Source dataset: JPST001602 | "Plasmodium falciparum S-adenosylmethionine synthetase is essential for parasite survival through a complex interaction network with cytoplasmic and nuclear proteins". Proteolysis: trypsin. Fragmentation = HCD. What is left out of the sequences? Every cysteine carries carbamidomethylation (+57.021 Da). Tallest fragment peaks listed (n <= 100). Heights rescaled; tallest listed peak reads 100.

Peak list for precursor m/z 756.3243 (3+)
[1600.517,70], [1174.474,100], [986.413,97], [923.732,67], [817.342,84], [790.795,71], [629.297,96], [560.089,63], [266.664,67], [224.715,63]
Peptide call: NETNKDDIYGMNNEDEHTK
ID confidence: tentative, 60%
Fragment assignments:
m/z 629.297: y5
m/z 817.342: b7
m/z 986.413: y8
m/z 1174.474: y10